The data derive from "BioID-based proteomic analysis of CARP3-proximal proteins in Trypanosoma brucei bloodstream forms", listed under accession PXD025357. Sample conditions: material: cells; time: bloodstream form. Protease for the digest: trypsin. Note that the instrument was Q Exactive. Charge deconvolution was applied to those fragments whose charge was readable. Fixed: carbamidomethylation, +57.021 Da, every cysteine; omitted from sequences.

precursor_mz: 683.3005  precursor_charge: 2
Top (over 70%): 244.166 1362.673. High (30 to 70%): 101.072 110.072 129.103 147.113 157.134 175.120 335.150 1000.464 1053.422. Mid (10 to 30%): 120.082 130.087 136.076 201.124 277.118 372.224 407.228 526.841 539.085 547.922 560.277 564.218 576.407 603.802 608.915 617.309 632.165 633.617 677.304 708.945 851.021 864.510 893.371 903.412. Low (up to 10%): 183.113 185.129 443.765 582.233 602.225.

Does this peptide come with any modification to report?
Modifications to report: none.

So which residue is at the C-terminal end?
R, that is, arginine.

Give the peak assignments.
{"y1+ +R": 175.12, "y2+ +C": 335.15, "y4+ +ND": 564.22, "y5+ +I": 677.30, "y7+ +TD": 893.37, "y8+ +C": 1053.42, "b2+ +AL": 185.13, "y9-H2O++": 582.23, "a2+": 157.13, "imm Q": 101.07}

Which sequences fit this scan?
1. ALQCTDINDCR | 0.99